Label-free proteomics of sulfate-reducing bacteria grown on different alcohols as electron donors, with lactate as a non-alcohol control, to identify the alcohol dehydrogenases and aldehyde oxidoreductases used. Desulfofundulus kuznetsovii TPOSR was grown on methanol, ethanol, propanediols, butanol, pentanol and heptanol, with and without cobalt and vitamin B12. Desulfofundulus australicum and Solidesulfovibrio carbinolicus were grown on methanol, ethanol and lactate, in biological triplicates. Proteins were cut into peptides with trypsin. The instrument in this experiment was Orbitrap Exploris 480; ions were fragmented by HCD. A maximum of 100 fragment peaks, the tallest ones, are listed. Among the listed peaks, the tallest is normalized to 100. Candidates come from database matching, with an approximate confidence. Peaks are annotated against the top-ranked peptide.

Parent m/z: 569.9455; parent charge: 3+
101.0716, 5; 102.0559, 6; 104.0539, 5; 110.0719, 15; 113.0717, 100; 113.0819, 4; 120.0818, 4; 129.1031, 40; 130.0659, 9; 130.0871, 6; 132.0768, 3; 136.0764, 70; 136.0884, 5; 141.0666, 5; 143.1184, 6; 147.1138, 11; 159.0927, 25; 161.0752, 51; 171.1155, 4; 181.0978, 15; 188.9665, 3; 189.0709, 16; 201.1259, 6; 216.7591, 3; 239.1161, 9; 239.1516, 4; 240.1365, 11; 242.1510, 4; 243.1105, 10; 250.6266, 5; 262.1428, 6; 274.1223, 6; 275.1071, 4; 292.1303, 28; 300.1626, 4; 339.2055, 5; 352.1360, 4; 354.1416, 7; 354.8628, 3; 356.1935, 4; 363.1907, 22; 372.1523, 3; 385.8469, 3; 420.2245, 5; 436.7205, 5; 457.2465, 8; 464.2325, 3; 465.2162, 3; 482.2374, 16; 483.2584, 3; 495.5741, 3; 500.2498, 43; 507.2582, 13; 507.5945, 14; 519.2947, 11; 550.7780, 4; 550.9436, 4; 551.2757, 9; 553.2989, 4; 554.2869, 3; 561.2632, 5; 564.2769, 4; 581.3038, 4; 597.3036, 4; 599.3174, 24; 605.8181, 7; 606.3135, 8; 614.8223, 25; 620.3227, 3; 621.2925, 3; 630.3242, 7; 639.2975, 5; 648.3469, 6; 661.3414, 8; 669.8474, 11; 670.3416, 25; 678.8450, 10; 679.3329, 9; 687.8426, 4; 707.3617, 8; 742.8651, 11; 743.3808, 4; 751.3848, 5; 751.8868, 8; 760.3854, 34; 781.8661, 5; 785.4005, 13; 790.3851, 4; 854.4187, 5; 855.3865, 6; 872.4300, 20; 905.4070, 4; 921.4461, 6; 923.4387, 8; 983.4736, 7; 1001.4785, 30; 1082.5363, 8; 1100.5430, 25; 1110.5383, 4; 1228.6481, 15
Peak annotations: 147.11: y1, 262.14: y2, 363.19: y3, 500.25: y4, 250.63: y4 2+, 599.32: y5, 300.16: y5 2+, 785.40: y6, 872.43: y7, 436.72: y7 2+, 1001.48: y8, 1100.54: y9, 550.78: y9 2+, 1228.65: y10, 614.82: y10 2+, 678.85: y11 2+, 760.39: y12 2+, 507.26: y12 3+, 550.94: y13 3+, 189.07: b2, 352.14: b3, 707.36: b6, 923.44: b8, 129.10: y1-H2O, 130.09: y1-NH3, 482.24: y4-H2O, 581.30: y5-H2O, 854.42: y7-H2O, 983.47: y8-H2O, 1082.54: y9-H2O, 605.82: y10-H2O 2+, 606.31: y10-NH3 2+, 669.85: y11-H2O 2+, 670.34: y11-NH3 2+, 751.38: y12-H2O 2+, 161.08: a2, 564.28: p-NH3 3+, 239.12: int(HT), 274.12: int(SW), 292.13: int(YQ), 354.14: int(HTD), 420.22: int(YQK), 519.29: int(YQKV), 101.07: Q immonium, 102.06: E immonium, 104.05: M immonium, 110.07: H immonium, 136.08: Y immonium, 159.09: W immonium, 507.59: y12 3+ isotope, 751.89: y12-H2O 2+ isotope
Possible peptides:
- GMYQKVESWVHTDK, probability 0.99
Modifications: none
Elemental formula: C76H114N20O23S
Error: +3.5 ppm
Protein: Fumarate reductase iron-sulfur subunit (frdB, A0A4P6HL12)
Location: 112-125
Neutral mass: 1706.815 Da
Order not shown by the fragments: none